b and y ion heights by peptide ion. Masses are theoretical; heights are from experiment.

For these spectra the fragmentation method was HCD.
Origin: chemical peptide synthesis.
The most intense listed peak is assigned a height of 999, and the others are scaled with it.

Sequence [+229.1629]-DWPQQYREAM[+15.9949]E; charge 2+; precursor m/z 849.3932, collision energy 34
148.060	20	y1+
295.096	40	y2+
345.197	999	b1+
366.133	10	y3+
531.276	340	b2+
602.309	100	b7++
628.329	30	b3+
666.830	80	b8++
702.349	80	b9++
756.388	120	b4+
775.867	20	b10++
814.340	10	y6+
884.446	120	b5+
1047.510	40	b6+
1167.510	50	y9+
1353.589	40	y10+

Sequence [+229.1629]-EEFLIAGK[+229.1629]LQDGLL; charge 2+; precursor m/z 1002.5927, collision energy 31
359.213	150	b1+
488.255	210	b2+
545.293	20	y5+
635.324	190	b3+
658.377	10	y6+
673.908	130	b8++
730.450	100	b9++
748.408	290	b4+
794.479	170	b10++
851.993	999	b11++
861.492	260	b5+
880.503	190	b12++
932.529	140	b6+
937.045	290	b13++
989.551	30	b7+
1015.635	30	y7+
1072.656	130	y8+
1143.693	200	y9+
1256.778	110	y10+
1346.808	20	b8+
1369.862	40	y11+
1459.892	10	b9+
1516.930	20	y12+
1645.973	20	y13+

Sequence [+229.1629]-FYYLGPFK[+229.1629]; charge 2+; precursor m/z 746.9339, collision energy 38
376.276	839	y1+
377.239	779	b1+
523.344	80	y2+
540.302	659	b2+
620.397	529	y3+
677.418	999	y4+
703.365	739	b3+
790.502	340	y5+
816.449	360	b4+
873.471	220	b5+
953.566	250	y6+
1116.629	190	y7+